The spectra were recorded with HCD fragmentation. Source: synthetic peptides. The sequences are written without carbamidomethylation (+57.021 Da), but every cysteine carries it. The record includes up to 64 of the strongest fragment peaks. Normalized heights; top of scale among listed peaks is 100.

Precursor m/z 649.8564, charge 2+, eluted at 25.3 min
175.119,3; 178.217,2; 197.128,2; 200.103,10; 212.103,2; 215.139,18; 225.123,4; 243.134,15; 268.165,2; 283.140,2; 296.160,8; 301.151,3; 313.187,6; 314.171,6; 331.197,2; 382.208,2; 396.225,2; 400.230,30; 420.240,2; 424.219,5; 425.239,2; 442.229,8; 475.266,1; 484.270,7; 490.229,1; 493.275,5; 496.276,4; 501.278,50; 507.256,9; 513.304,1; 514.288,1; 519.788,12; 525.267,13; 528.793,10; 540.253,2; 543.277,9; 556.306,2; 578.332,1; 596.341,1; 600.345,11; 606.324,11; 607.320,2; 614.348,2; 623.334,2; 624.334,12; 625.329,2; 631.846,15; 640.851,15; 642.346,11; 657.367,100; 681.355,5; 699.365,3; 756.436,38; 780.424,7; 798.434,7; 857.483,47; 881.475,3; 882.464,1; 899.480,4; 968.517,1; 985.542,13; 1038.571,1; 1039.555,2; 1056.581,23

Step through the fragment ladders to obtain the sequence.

With m/z 649.8564 and charge 2+, the precursor has a neutral mass of 1297.698 Da.

y ions read from the C-terminal end; the starting point is water plus a proton (19.018):
y1 175.119: +156.101 = R
y3 400.230: +225.111 = a gap that may be P + Q (this step gives no order)
y4 501.278: +101.048 = T
y5 600.345: +99.067 = V
y6 657.367: +57.022 = G
y7 756.436: +99.069 = V
y8 857.483: +101.047 = T
y9 985.542: +128.059 = Q
y10 1056.581: +71.039 = A
Last y ion to whole peptide (MH+): 242.12 = a gap that may be E + L/I, or K + N (this step gives no order)

Reading from the N-terminal end, the b series starts at a proton (1.007):
b2 243.134: +242.127 = a gap that may be E + L/I, or K + N (this step gives no order)
b3 314.171: +71.037 = A
b4 442.229: +128.058 = Q
b5 543.277: +101.048 = T
b6 642.346: +99.069 = V
b7 699.365: +57.019 = G
b8 798.434: +99.069 = V
b9 899.480: +101.046 = T
(MH+ - H2O) less the final b ion: 381.21 = a stretch of undetermined residues

Partial sequence: (242.127 Da)AQTVGVT(225.111 Da)R.

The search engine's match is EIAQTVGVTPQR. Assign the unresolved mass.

EI accounts for the 242.127 gap (calc. 242.127).
PQ accounts for the 225.111 gap (calc. 225.111).
Total: 1297.699 Da calculated, 1297.698 Da from the precursor.

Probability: 99%
Assignments:
mz,ion
657.37,y6
501.28,y4
857.48,y8
756.44,y7
400.23,y3
1056.58,y10
215.14,a2
640.85,p-H2O^2
243.13,b2
985.54,y9
525.27,b5-H2O
624.33,b6-H2O
519.79,y10-H2O^2
642.35,b6
600.35,y5
528.79,y10^2
200.10,AQ internal
543.28,b5
442.23,b4
296.16,b3-H2O
780.42,b8-H2O
798.43,b8
484.27,y9-H2O^2
314.17,b3
313.19,IAQ internal
493.28,y9^2
424.22,b4-H2O
681.36,b7-H2O
899.48,b9
225.12,b2-H2O
881.48,b9-H2O
301.15,AQT internal
699.37,b7
175.12,y1
1039.56,y10-NH3
614.35,a6
283.14,AQT-H2O internal
420.24,y8-H2O^2
968.52,y9-NH3
882.46,b9-NH3
1038.57,y10-H2O